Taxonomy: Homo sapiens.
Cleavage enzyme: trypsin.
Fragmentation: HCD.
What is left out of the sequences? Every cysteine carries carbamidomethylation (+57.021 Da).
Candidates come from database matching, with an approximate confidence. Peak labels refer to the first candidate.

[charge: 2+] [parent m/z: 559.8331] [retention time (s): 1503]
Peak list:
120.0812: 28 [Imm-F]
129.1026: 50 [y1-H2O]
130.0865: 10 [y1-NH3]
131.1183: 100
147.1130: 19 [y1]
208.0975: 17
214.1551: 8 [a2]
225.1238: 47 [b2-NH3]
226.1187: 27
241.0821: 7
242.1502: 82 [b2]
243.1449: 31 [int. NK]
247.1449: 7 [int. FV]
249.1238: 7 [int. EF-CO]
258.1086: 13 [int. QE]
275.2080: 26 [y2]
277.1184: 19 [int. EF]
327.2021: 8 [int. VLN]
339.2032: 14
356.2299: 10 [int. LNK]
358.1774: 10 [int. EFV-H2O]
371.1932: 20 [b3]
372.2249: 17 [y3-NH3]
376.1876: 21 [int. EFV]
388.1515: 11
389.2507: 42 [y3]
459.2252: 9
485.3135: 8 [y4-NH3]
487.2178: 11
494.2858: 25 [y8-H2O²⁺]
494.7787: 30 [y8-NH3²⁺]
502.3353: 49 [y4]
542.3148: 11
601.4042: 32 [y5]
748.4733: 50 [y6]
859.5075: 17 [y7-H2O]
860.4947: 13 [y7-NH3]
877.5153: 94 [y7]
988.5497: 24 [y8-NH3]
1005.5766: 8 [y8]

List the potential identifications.
LQEFVLNKK, almost certain, 99%